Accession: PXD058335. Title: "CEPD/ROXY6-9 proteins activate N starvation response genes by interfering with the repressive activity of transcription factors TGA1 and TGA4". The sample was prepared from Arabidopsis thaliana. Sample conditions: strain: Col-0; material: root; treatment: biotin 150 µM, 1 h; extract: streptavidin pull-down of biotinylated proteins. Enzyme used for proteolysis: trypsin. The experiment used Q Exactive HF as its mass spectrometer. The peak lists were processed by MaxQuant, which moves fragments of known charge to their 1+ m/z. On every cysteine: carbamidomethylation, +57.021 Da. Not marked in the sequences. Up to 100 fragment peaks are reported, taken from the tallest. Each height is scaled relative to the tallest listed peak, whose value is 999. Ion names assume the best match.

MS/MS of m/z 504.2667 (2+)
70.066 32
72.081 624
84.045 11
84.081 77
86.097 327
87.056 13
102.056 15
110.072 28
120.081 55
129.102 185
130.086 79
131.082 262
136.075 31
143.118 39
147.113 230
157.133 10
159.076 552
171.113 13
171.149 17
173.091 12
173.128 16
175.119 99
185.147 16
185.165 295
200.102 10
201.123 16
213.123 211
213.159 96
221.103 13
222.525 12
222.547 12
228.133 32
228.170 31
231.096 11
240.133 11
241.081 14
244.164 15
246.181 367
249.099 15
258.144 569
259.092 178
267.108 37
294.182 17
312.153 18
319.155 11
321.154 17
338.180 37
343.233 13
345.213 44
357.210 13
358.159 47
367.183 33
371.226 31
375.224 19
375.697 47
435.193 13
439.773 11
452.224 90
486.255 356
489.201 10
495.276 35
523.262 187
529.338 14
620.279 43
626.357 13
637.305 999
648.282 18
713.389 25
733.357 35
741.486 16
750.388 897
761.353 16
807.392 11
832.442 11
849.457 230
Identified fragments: 175.12 y1 | 338.18 y2 | 452.22 y3 | 523.26 y4 | 637.31 y5 | 319.16 y5^2 | 750.39 y6 | 375.70 y6^2 | 849.46 y7 | 159.08 b2 | 258.14 b3 | 371.23 b4 | 321.15 y2-NH3 | 620.28 y5-NH3 | 733.36 y6-NH3 | 367.18 y6-NH3^2 | 240.13 b3-H2O | 131.08 a2 | 343.23 a4 | 143.12 internal AV-CO | 171.11 internal AV | 185.17 internal VI-CO | 213.16 internal VI | 228.13 internal IN | 72.08 Imm-V | 86.10 Imm-L/I | 87.06 Imm-N | 136.08 Imm-Y
Leading candidate: SAVINANYR (99%)
Mods: none; Theoretical neutral mass: 1006.5196 Da; Precursor error: -0.7 ppm; Cleavages seen: 7 of 8; Precursor neutral mass: 1006.519 Da; Residues the ladder does not order: S1-A2